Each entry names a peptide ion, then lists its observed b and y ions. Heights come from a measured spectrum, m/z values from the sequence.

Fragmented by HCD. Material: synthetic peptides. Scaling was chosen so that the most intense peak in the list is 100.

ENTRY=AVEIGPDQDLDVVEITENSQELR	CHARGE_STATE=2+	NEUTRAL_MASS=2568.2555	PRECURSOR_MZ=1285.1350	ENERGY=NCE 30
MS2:
976.469 (100) <y8>
1218.596 (70) <y10>
1317.664 (60) <y11>
300.155 (44) <b3>
1089.553 (38) <y9>
1079.019 (34) <y19^2>
875.422 (24) <y7>
746.379 (23) <y6>
1135.561 (23) <y20^2>
171.113 (22) <b2>
1416.733 (22) <y12>
1531.760 (22) <y13>
1050.508 (17) <y18^2>
632.336 (16) <y5>
175.119 (15) <y1>
288.203 (12) <y2>
1644.844 (11) <y14>
1153.537 (10) <b11>
417.246 (8) <y3>
1252.606 (8) <b12>
413.239 (7) <b4>
545.304 (4) <y4>
1759.871 (4) <y15>
470.261 (3) <b5>
1351.674 (3) <b13>
925.426 (3) <b9>

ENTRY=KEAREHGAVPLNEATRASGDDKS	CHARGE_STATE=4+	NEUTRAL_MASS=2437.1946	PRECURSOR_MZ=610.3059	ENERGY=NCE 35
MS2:
489.759 (100) <b9^2>
440.225 (77) <b8^2>
730.852 (65) <y14^2>
978.512 (33) <b9>
106.050 (24) <y1>
697.351 (23) <b20^3>
487.571 (22) <y14^3>
770.707 (22) <y22^3>
349.172 (21) <y3>
735.693 (19) <b21^3>
376.196 (19) <b6^2>
234.145 (17) <y2>
594.828 (12) <b11^2>
404.707 (12) <b7^2>
716.371 (12) <b13^2>
879.443 (11) <b8>
651.849 (9) <b12^2>
727.693 (8) <y21^3>
504.241 (8) <y10^2>
625.784 (7) <y12^2>
682.326 (6) <y13^2>

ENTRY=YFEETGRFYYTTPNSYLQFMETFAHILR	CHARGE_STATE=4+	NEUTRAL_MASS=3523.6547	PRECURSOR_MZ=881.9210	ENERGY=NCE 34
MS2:
1117.582 (100) <y9>
1264.651 (95) <y10>
857.499 (80) <y7>
311.139 (79) <b2>
986.542 (78) <y8>
175.119 (69) <y1>
1392.709 (65) <y11>
538.346 (59) <y4>
609.383 (57) <y5>
756.452 (50) <y6>
288.203 (38) <y2>
1193.526 (35) <b9>
1505.793 (35) <y12>
401.287 (34) <y3>
883.394 (31) <b7>
1030.463 (25) <b8>
983.996 (22) <y16^2>
440.182 (16) <b3>
1558.685 (14) <b12>
559.295 (13) <y9^2>
632.829 (11) <y10^2>
935.469 (11) <y15^2>
1668.857 (10) <y13>
442.201 (10) <b7^2>
696.858 (10) <y11^2>
378.729 (9) <y6^2>
753.400 (9) <y12^2>
1458.647 (8) <b23^2>
1204.547 (8) <b19^2>
493.775 (7) <y8^2>
429.253 (6) <y7^2>
269.677 (6) <y4^2>
832.407 (6) <y20^3>
656.333 (5) <y16^3>

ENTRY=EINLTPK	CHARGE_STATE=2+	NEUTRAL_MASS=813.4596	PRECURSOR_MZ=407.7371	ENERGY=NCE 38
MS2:
244.166 (100) <y2>
345.213 (25) <y3>
147.113 (25) <y1>
572.340 (10) <y5>
458.297 (2) <y4>
243.134 (1) <b2>
357.177 (1) <b3>

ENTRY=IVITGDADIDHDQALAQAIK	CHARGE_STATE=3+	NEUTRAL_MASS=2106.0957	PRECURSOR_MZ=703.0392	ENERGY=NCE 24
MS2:
947.979 (100) <y18^2>
891.437 (68) <y17^2>
213.160 (48) <b2>
840.913 (39) <y16^2>
997.513 (7) <y19^2>
326.244 (7) <b3>
754.889 (7) <y14^2>
812.402 (6) <y15^2>
427.292 (4) <b4>
719.370 (2) <y13^2>
661.857 (2) <y12^2>
1209.622 (2) <y11>
530.330 (2) <y5>
331.234 (1) <y3>
1094.595 (1) <y10>
459.293 (1) <y4>
260.197 (1) <y2>
147.113 (1) <y1>
957.536 (1) <y9>
605.315 (1) <y11^2>
643.414 (1) <y6>
547.801 (1) <y10^2>
714.451 (1) <y7>
842.509 (1) <y8>
824.912 (1) <b16^2>
484.313 (1) <b5>
599.340 (1) <b6>
1322.706 (1) <y12>

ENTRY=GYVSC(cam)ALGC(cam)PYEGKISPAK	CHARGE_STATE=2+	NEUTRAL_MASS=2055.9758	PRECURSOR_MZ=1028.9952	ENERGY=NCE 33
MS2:
1089.594 (100) <y10>
1306.646 (86) <y12>
315.203 (41) <y3>
402.235 (34) <y4>
1419.730 (33) <y13>
221.092 (30) <b2>
700.435 (28) <y7>
1249.625 (28) <y11>
320.160 (21) <b3>
869.419 (18) <y16^2>
1490.767 (16) <y14>
638.260 (15) <b6>
829.478 (13) <y8>
407.193 (12) <b4>
147.113 (9) <y1>
918.953 (9) <y17^2>
515.319 (9) <y5>
751.344 (9) <b7>
218.150 (7) <y2>
968.396 (6) <b9>
825.903 (6) <y15^2>
643.414 (5) <y6>
745.887 (5) <y14^2>
1737.830 (3) <y16>
808.366 (3) <b8>
1650.798 (3) <y15>
567.223 (3) <b5>
710.369 (2) <y13^2>
653.827 (2) <y12^2>
1742.788 (2) <b16>

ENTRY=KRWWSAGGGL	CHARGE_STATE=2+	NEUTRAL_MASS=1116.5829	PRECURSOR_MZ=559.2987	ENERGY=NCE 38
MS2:
493.751 (100) <b9^2>
132.102 (88) <y1>
189.123 (68) <y2>
986.495 (23) <b9>
872.453 (21) <b7>
929.474 (18) <b8>
815.431 (17) <b6>
285.203 (16) <b2>
657.362 (14) <b4>
246.145 (14) <y3>
744.394 (12) <b5>
989.495 (8) <y9>
471.283 (7) <b3>
303.166 (6) <y4>
461.235 (3) <y6>

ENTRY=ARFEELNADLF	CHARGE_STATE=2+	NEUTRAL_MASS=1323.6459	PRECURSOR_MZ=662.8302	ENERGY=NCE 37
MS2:
1046.490 (100) <b9>
633.299 (37) <b5>
860.426 (21) <b7>
746.383 (20) <b6>
166.086 (19) <y1>
504.257 (9) <b4>
279.170 (7) <y2>
931.463 (4) <b8>
466.235 (4) <b8^2>
228.146 (3) <b2>
1159.574 (2) <b10>
430.717 (1) <b7^2>
373.695 (1) <b6^2>
317.153 (1) <b5^2>
375.214 (1) <b3>

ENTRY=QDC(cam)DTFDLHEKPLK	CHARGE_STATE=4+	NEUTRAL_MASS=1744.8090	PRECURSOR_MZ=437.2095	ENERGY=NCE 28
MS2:
490.282 (100) <y8^2>
563.816 (95) <y9^2>
432.769 (41) <y7^2>
376.227 (39) <y6^2>
147.113 (22) <y1>
519.150 (17) <b4>
357.250 (17) <y3>
614.387 (15) <y5>
751.446 (12) <y6>
620.198 (12) <b5>
485.345 (9) <y4>
244.093 (8) <b2>
404.123 (7) <b3>
251.154 (6) <y6^3>
260.197 (5) <y2>
671.854 (5) <y11^2>
288.848 (3) <y7^3>
409.896 (3) <y10^3>
327.191 (3) <y8^3>
864.530 (3) <y7>
501.582 (2) <y12^3>
979.557 (2) <y8>
179.128 (2) <y3^2>
533.908 (1) <b13^3>
751.869 (1) <y12^2>
307.697 (1) <y5^2>
539.924 (1) <y13^3>

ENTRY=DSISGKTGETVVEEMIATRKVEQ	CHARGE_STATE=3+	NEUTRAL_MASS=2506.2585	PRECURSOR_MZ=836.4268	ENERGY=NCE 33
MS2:
831.468 (100) <y7>
147.076 (82) <y1>
944.552 (55) <y8>
760.431 (46) <y6>
1096.565 (38) <y20^2>
960.491 (35) <y17^2>
203.066 (29) <b2>
976.458 (27) <b10>
1333.678 (24) <y11>
1204.635 (24) <y10>
403.182 (23) <b4>
316.150 (20) <b3>
588.299 (18) <b6>
503.282 (18) <y4>
909.967 (17) <y16^2>
689.346 (17) <b7>
587.801 (17) <b12^2>
716.877 (16) <y12^2>
472.780 (15) <y8^2>
659.383 (15) <y5>
652.322 (14) <b13^2>
1053.049 (13) <y19^2>
875.411 (13) <b9>
602.821 (13) <y10^2>
488.733 (13) <b10^2>
667.343 (13) <y11^2>
1024.538 (12) <y18^2>
1432.746 (11) <y12>
416.238 (8) <y7^2>
1174.595 (7) <b12>
1067.046 (6) <b20^2>
816.935 (6) <y14^2>
380.719 (5) <y6^2>
1181.102 (4) <b22^2>
1116.581 (4) <b21^2>
766.411 (4) <y13^2>
375.187 (4) <y3>
881.456 (3) <y15^2>